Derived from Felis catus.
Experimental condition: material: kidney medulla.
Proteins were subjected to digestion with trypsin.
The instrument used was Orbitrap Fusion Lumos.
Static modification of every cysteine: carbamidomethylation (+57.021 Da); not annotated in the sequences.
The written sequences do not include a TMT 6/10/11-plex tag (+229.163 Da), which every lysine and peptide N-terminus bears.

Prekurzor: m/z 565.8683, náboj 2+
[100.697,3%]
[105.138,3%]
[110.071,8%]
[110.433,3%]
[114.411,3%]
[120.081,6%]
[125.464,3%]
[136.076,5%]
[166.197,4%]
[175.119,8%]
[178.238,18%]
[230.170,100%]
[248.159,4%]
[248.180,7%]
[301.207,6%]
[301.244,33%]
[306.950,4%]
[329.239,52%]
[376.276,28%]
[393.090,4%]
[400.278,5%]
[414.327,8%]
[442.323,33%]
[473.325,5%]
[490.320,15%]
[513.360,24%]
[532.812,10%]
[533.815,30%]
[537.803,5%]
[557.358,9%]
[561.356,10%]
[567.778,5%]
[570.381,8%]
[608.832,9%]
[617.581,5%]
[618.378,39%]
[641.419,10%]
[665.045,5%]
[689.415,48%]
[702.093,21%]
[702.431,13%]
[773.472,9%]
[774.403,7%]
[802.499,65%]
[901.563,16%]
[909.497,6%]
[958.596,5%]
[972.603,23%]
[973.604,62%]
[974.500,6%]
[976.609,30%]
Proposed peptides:
* VIAGANK | 99%
Modifications: only the fixed ones
Elemental formula: C45[13C]8H93N11[15N]2O13
Precursor mass error: -0.4 ppm
Share of listed intensity explained: 57%
Backbone bonds with an ion: 6 of 6
Protein match: Thyroid hormone receptor associated protein 3 (THRAP3, A0ABI7YUA9)
Residues: 457-463
Taxon: Felis catus
Ion assignments: 230.170 -> cleaved tag | 301.244 -> a1 | 329.239 -> b1 | 376.276 -> y1 | 414.327 -> a2 | 442.323 -> b2 | 490.320 -> y2 | 513.360 -> b3 | 557.358 -> precursor-NH3++ | 561.356 -> y3 | 570.381 -> b4 | 618.378 -> y4 | 641.419 -> b5 | 689.415 -> y5 | 802.499 -> y6